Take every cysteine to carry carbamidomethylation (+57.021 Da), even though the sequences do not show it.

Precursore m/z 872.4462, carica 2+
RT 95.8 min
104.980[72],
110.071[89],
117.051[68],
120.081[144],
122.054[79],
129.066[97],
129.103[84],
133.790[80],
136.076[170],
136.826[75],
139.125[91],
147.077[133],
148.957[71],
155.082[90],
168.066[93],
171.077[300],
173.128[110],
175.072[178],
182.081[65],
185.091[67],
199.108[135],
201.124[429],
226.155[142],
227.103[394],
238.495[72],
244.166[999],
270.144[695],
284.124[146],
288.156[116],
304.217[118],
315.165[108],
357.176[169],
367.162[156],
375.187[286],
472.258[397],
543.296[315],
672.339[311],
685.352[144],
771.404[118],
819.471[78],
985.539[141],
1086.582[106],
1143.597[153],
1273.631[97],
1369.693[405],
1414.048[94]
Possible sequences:
#1 SSLSPEGTLTVEAPMPK, 99%
Formula: C75H126N18O27S
Calculated monoisotopic mass: 1742.8761 Da
Precursor mass error: +1.0 ppm
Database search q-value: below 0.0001
From protein: Heat shock protein beta-1 (HSPB1, P04792)
Location: 155-171
Precursor neutral mass: 1742.878 Da
Assignments:
y1-18	129.103
a2	147.077
int(SL-28)	173.128
b2	175.072
int(SP)	185.091
int(PE-28)	199.108
int(SL)	201.124
y2-18	226.155
int(PE)	227.103
y2	244.166
b3-18	270.144
int(PEG)	284.124
b3	288.156
b4-18	357.176
b4	375.187
y4	472.258
y5	543.296
y6	672.339
y13^2+	685.352
y7	771.404
y9	985.539
y10	1086.582
b14	1369.693

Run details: The sample is from Homo sapiens. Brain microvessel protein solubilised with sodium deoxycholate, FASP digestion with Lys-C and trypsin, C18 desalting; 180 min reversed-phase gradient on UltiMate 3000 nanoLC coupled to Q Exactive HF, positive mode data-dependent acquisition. Sample details: material: brain microvessels; extract: tryptic peptides (FASP). The enzyme used for digestion was trypsin. Instrument: Q Exactive HF; fragmentation: HCD.